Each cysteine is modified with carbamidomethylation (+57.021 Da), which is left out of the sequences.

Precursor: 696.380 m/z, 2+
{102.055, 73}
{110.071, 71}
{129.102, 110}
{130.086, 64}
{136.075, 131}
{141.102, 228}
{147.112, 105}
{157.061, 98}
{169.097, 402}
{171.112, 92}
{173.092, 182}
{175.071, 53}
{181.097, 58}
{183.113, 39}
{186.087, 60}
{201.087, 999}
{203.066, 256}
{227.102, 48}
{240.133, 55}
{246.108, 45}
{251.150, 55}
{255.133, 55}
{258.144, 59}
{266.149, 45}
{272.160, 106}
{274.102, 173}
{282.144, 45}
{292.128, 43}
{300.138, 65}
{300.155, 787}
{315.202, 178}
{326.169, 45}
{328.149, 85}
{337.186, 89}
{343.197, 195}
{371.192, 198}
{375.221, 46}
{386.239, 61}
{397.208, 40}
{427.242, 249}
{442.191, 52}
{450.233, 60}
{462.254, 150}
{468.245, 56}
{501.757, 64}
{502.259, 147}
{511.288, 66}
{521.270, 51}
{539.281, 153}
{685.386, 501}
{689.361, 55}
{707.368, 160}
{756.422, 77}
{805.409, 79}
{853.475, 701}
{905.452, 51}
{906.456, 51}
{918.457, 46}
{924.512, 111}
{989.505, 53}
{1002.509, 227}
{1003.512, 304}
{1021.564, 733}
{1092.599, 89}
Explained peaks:
147.112  y1
315.202  y3
386.239  y4
685.386  y7
343.197  y7++
756.422  y8
853.475  y9
427.242  y9++
924.512  y10
1021.564  y11
511.288  y11++
1092.599  y12
201.087  b2
300.155  b3
371.192  b4
468.245  b5
539.281  b6
707.368  b8
129.102  y1-H2O
130.086  y1-NH3
282.144  b3-H2O
450.233  b5-H2O
521.270  b6-H2O
689.361  b8-H2O
173.092  a2
272.160  a3
141.102  internal AP-CO
169.097  internal AP
171.112  internal VA
240.133  internal APA
266.149  internal PAP
337.186  internal APAP
397.208  internal EVAP
102.055  Imm-E
Best candidate: AEVAPAPAPTTAPAK
ID confidence: firm, 99%
Alternatives: none
Formula: C62H102N16O20 | Matched intensity: 72% | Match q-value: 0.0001 | Organism: Sparus aurata | Precursor neutral mass: 1390.745 Da
Further peaks fit a co-eluting peptide: SDANPTNEVSVEK (2+, m/z 695.33): b2 203.066, b3 274.102, y3 375.221, y4 462.254, y8 905.452, y9 1002.509

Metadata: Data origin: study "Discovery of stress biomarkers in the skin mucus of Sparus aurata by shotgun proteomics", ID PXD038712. The sample was sourced from Sparus aurata. The sample: material: skin mucus; treatment: hypoxia. The protease here was trypsin. The spectra were recorded on Q Exactive.